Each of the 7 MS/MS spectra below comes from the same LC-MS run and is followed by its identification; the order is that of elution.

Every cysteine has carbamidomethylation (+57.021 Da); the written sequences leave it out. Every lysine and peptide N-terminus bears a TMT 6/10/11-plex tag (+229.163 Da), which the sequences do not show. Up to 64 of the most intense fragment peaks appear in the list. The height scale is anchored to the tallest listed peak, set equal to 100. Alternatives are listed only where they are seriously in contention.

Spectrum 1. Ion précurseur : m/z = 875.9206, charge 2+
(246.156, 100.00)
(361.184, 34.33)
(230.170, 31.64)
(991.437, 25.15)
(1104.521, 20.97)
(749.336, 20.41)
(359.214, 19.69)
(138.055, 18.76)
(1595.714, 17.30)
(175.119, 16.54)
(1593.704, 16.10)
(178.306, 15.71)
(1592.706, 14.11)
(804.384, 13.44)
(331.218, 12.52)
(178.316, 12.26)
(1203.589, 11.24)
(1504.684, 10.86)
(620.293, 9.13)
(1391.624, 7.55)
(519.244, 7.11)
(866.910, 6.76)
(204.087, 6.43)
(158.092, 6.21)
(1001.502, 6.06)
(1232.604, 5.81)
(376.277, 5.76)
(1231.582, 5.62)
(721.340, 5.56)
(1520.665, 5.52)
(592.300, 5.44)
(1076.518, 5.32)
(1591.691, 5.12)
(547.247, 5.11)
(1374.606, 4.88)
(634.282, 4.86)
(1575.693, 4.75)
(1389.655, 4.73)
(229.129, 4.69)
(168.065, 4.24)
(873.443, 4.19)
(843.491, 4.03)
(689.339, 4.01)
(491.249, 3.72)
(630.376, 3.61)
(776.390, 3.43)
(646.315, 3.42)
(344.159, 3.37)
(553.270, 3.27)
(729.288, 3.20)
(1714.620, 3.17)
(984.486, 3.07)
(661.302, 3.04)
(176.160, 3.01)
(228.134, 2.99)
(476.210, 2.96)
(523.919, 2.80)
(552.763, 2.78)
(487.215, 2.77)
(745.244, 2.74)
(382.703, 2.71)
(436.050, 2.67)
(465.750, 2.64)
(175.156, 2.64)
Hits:
1) ECTEQNLVADDAR with an M+1 precursor (near certain, 99%)
PTMs: only the fixed ones
Chemical formula: C67[13C]4H117N20[15N]O28S
Backbone bonds with an ion: 12 of 12
Assignments: y1-NH3 = 158.092, y1 = 175.119, int NL = 228.134, y2-NH3 = 229.129, intact tag = 230.170, y2 = 246.156, a1 = 331.218, y3-NH3 = 344.159, b1 = 359.214, y3 = 361.184, y4 = 476.210, a2 = 491.249, b2 = 519.244, y5 = 547.247, a3 = 592.300, b3 = 620.293, y6 = 646.315, a4 = 721.340, b4 = 749.336, precursor-NH3 2+ = 866.910, y8 = 873.443, b6 = 991.437, y9 = 1001.502, a7 = 1076.518, b7 = 1104.521, b8 = 1203.589, y11 = 1231.582, y12-NH3 = 1374.606, b10 = 1389.655, y12 = 1391.624, b11 = 1504.684

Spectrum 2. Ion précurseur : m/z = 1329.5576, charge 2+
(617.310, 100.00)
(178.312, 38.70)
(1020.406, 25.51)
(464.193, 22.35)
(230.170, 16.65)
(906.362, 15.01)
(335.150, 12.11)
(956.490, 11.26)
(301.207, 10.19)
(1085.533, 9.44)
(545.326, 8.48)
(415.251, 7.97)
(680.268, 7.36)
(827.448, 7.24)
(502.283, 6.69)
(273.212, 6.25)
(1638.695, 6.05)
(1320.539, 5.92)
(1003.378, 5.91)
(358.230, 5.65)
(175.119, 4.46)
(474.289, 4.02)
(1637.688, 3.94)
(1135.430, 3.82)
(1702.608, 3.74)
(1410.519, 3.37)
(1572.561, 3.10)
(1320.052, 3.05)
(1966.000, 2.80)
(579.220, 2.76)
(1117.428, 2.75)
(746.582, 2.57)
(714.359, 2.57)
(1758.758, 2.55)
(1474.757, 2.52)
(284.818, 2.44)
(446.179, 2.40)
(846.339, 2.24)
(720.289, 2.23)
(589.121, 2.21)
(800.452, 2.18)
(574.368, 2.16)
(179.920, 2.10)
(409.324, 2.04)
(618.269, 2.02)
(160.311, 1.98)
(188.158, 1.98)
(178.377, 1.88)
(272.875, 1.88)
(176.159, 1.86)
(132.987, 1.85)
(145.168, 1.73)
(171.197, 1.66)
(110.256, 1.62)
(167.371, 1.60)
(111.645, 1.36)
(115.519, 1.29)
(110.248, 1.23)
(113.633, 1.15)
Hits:
1) AGGSDPLEEYCNDNPETDECR with an M+1 precursor (near certain, 98%)
PTMs: only the fixed ones
Chemical formula: C103[13C]4H162N29[15N]O45S2
Backbone bonds with an ion: 17 of 20
Assignments: y1 = 175.119, intact tag = 230.170, a1 = 273.212, b1 = 301.207, y2 = 335.150, b2 = 358.230, b3 = 415.251, y3-H2O = 446.179, y3 = 464.193, a4 = 474.289, b4 = 502.283, y4 = 579.220, b5 = 617.310, y5 = 680.268, b6 = 714.359, b7 = 827.448, y7 = 906.362, b8 = 956.490, y8-NH3 = 1003.378, y8 = 1020.406, b9 = 1085.533, y9-H2O = 1117.428, y9 = 1135.430, precursor-H2O 2+ = 1320.052, precursor-NH3 2+ = 1320.539, y12 = 1572.561, b13 = 1637.688, b13 M+1 = 1638.695

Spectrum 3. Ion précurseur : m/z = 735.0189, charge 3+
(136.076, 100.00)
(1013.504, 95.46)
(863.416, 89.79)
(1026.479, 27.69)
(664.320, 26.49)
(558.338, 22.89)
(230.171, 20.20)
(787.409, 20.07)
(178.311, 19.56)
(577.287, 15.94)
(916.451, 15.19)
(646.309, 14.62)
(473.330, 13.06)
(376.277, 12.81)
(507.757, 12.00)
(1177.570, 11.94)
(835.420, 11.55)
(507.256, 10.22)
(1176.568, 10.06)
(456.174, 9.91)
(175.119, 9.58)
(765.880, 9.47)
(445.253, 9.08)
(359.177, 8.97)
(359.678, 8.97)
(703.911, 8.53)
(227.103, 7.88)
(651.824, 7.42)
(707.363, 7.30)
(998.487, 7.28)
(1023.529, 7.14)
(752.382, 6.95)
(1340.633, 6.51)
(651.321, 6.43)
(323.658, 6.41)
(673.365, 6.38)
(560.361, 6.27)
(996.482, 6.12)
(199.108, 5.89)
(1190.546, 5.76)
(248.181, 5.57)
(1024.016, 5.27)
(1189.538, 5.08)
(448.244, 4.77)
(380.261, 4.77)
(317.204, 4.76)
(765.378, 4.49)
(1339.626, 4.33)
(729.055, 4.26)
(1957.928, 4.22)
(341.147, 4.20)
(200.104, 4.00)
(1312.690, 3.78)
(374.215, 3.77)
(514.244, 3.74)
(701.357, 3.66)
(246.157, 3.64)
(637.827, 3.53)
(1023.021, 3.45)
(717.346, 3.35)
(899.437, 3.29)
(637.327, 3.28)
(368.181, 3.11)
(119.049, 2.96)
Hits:
1) SMESAQYYPENDLAQAR with an M+1 precursor (near certain, 99%)
PTMs: only the fixed ones
Chemical formula: C91[13C]4H145N24[15N]O33S
Backbone bonds with an ion: 15 of 16
Assignments: immonium Y = 136.076, y1 = 175.119, int PE-CO = 199.108, int AQ = 200.104, int PE = 227.103, intact tag = 230.171, y2 = 246.157, b1 = 317.204, int PEN = 341.147, y3 = 374.215, y4 = 445.253, b2 = 448.244, int PEND = 456.174, y9 2+ = 507.256, y9 2+ M+1 = 507.757, y5 = 558.338, b3 = 577.287, b4-H2O = 646.309, b4 = 664.320, y6 = 673.365, b5-H2O = 717.346, y7 = 787.409, a6 = 835.420, b6 = 863.416, y8 = 916.451, y9-NH3 = 996.482, a7 = 998.487, y9 = 1013.504, b7 = 1026.479, y10 = 1176.568, y10 M+1 = 1177.570, b8 = 1189.538, b8 M+1 = 1190.546, y11 = 1339.626, y11 M+1 = 1340.633

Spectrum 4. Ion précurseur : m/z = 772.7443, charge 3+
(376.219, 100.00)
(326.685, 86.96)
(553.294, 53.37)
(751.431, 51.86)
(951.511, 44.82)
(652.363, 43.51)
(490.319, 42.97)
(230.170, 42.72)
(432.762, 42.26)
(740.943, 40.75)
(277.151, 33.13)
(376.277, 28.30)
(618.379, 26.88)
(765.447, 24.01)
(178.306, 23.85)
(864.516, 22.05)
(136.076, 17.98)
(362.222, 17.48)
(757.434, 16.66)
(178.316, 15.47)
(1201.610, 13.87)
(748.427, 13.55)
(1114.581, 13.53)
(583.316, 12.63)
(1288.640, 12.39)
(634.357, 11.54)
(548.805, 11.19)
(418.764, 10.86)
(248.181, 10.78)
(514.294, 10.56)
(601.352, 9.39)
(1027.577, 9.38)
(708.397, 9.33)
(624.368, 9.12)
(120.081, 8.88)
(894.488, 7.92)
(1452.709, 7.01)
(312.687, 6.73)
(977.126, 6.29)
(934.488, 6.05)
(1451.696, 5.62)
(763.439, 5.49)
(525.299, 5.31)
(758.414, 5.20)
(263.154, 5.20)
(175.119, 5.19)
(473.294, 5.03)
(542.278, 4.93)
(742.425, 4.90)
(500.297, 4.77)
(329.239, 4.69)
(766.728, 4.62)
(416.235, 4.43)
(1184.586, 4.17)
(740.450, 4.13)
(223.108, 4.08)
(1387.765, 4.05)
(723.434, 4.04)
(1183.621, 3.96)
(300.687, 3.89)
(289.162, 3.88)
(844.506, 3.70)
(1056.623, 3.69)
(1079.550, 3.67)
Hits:
1) EGHVVIYSSYGEFQNK with an M+1 precursor (near certain, 99%)
PTMs: only the fixed ones
Chemical formula: C100[13C]8H161N23[15N]2O31
Backbone bonds with an ion: 14 of 15
Assignments: immonium F = 120.081, immonium Y = 136.076, intact tag = 230.170, b3 2+ = 277.151, b4 2+ = 326.685, b5 2+ = 376.219, y1 = 376.277, b2 = 416.235, b6 2+ = 432.762, y2-NH3 = 473.294, y2 = 490.319, b7 2+ = 514.294, a3 = 525.299, b8-H2O 2+ = 548.805, b3 = 553.294, y3-NH3 = 601.352, y3 = 618.379, a4 = 624.368, b4-H2O = 634.357, b4 = 652.363, a5 = 723.434, y4-NH3 = 748.427, b5 = 751.431, y4 = 765.447, precursor-NH3 3+ = 766.728, b6 = 864.516, y5 = 894.488, y6-NH3 = 934.488, y6 = 951.511, b7 = 1027.577, y7 = 1114.581, y8-NH3 = 1184.586, y8 = 1201.610, y9 = 1288.640, y10 = 1451.696, y10 M+1 = 1452.709

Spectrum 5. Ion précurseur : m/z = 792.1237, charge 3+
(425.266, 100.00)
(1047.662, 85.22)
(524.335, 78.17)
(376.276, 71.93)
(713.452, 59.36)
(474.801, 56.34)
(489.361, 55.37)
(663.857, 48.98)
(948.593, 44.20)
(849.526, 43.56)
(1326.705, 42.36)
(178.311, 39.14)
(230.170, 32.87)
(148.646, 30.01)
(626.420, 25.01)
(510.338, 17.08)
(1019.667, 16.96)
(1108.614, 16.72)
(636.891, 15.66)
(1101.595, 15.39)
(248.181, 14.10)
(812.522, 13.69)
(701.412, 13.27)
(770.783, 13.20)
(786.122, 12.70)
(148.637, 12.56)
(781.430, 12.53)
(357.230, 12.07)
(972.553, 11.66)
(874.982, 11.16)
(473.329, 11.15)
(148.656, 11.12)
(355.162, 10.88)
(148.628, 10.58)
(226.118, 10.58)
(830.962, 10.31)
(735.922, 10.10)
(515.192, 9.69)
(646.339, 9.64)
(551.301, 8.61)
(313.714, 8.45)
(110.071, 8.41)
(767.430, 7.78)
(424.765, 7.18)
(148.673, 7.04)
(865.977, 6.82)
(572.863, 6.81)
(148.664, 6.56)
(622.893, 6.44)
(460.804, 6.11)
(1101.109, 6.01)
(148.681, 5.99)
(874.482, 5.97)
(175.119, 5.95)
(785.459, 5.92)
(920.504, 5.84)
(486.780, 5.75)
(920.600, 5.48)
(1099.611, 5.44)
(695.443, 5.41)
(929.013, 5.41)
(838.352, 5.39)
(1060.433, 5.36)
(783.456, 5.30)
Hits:
1) KFDVVPQECVSHIK with an M+1 precursor (near certain, 99%)
PTMs: only the fixed ones
Chemical formula: C99[13C]12H180N23[15N]3O28S
Backbone bonds with an ion: 11 of 13
Assignments: immonium H = 110.071, int PQ = 226.118, intact tag = 230.170, y3 2+ = 313.714, int PQE = 355.162, y4 2+ = 357.230, y1 = 376.276, b3 2+ = 425.266, b4 2+ = 474.801, y6 2+ = 486.780, y2 = 489.361, int PQEC = 515.192, b5 2+ = 524.335, y7 2+ = 551.301, b6 2+ = 572.863, y3 = 626.420, b7 2+ = 636.891, y9 2+ = 663.857, y4-H2O = 695.443, b8 2+ = 701.412, y4 = 713.452, b9 2+ = 781.430, precursor-NH3 3+ = 786.122, y5 = 812.522, b10 2+ = 830.962, b3 = 849.526, b11 2+ = 874.482, b11 2+ M+1 = 874.982, a4 = 920.600, b4 = 948.593, y6 = 972.553, a5 = 1019.667, b5 = 1047.662, y7 = 1101.595, y9 = 1326.705

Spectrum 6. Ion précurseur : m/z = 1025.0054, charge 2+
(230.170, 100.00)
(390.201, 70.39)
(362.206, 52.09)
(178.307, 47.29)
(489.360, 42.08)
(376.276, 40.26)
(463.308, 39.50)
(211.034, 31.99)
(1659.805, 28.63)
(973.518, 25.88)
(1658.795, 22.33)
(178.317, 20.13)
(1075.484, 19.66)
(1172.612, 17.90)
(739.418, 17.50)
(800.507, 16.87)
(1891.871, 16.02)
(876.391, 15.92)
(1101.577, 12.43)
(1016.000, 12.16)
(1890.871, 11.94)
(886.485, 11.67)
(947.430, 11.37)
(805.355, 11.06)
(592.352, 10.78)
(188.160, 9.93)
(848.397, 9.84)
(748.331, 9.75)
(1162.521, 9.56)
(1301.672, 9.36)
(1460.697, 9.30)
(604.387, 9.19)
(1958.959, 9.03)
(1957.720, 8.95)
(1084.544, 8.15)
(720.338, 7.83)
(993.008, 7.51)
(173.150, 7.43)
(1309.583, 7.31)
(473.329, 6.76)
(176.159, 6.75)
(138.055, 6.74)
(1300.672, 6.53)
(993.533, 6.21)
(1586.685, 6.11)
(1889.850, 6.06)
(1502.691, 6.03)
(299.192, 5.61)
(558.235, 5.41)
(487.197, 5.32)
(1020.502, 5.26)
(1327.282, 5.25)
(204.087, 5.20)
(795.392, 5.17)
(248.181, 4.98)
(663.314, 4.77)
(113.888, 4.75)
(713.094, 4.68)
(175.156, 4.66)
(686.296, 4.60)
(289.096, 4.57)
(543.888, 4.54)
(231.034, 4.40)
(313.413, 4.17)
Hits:
1) CPTCGAAQSFFESK with an M+1 precursor (near certain, 99%)
PTMs: only the fixed ones
Chemical formula: C83[13C]8H140N20[15N]2O27S2
Backbone bonds with an ion: 12 of 13
Assignments: intact tag = 230.170, int CGA = 289.096, a1 = 362.206, y1 = 376.276, b1 = 390.201, y2 = 463.308, int PTCGA = 487.197, int PTCGAA = 558.235, y3 = 592.352, a4 = 720.338, y4 = 739.418, b4 = 748.331, b5 = 805.355, a6 = 848.397, b6 = 876.391, y5 = 886.485, b7 = 947.430, y6 = 973.518, b8 = 1075.484, y7-NH3 = 1084.544, y7 = 1101.577, b9 = 1162.521, y8 = 1172.612, y10 = 1300.672, y10 M+1 = 1301.672, b10 = 1309.583, y11 = 1460.697, y13 = 1658.795, y13 M+1 = 1659.805

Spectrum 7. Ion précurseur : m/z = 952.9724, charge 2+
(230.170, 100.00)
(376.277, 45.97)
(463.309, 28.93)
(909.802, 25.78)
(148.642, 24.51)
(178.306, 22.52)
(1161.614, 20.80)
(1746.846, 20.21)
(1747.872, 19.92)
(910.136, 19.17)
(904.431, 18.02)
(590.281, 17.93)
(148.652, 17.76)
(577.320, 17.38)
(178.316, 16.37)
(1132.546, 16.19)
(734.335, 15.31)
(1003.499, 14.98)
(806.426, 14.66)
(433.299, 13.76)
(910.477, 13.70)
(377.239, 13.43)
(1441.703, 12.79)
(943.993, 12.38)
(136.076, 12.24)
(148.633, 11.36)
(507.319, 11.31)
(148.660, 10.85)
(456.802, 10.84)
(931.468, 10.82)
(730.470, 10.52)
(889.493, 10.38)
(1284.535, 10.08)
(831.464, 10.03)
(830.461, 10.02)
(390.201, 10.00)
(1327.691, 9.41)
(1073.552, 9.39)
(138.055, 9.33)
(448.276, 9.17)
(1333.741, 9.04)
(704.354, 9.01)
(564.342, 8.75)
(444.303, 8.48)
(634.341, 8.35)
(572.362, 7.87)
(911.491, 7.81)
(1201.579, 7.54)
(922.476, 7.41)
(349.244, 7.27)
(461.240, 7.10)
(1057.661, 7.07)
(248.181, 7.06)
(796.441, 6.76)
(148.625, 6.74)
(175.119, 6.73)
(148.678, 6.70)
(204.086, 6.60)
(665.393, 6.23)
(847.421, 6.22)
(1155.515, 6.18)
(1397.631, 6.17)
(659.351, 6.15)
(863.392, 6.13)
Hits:
1) CAEICYEELMK with an M+1 precursor (near certain, 99%)
PTMs: only the fixed ones
Chemical formula: C76[13C]8H136N16[15N]2O25S3
Backbone bonds with an ion: 9 of 10
Assignments: immonium Y = 136.076, intact tag = 230.170, y1 = 376.277, b1 = 390.201, b2 = 461.240, y2 = 507.319, b3 = 590.281, b5 = 863.392, b7 = 1155.515, y7 = 1201.579, b8 = 1284.535, b9 = 1397.631

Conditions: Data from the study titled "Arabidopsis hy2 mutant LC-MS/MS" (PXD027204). The sample was obtained from Arabidopsis thaliana. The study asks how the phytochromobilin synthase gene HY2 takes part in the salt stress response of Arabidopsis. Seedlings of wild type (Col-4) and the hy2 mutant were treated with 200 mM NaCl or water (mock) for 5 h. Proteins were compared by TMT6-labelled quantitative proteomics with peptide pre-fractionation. Seedlings lysed in urea/SDS buffer, FASP digestion, TMT6 labelling, offline pre-fractionation on Ultimate 3000, nano-LC-MS/MS on Orbitrap Fusion Lumos with EASY-nLC; Proteome Discoverer 2.1 and Scaffold Q+. Experimental condition: strain: Col-4; material: seedlings; genotype: wild type; medium: half-strength Murashige and Skoog, 1% sucrose, agar; fraction: 5. Protease: trypsin. Run on Orbitrap Fusion Lumos, fragmented with HCD.